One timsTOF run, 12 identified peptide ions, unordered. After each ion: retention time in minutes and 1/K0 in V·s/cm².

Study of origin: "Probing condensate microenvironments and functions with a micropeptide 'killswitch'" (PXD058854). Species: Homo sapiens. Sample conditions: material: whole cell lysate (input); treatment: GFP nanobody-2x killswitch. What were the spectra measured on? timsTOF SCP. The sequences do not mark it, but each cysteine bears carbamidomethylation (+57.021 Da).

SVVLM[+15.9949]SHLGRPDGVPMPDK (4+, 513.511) RT 35.4 min; 1/K0 = 0.839
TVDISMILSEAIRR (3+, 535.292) RT 53.9 min; 1/K0 = 0.830
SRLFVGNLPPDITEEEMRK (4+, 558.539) RT 38.3 min; 1/K0 = 0.855
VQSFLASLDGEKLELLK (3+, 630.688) RT 51.0 min; 1/K0 = 0.956
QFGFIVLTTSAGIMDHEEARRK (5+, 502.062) RT 45.1 min; 1/K0 = 0.824
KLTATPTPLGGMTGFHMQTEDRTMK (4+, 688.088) RT 35.0 min; 1/K0 = 0.959
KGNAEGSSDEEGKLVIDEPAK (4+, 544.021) RT 20.4 min; 1/K0 = 0.863
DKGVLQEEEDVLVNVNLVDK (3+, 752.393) RT 48.9 min; 1/K0 = 0.906
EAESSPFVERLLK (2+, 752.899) RT 39.0 min; 1/K0 = 1.057
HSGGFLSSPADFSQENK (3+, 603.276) RT 30.5 min; 1/K0 = 0.883
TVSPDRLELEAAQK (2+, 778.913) RT 25.4 min; 1/K0 = 1.043
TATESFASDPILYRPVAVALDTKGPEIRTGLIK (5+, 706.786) RT 49.6 min; 1/K0 = 0.941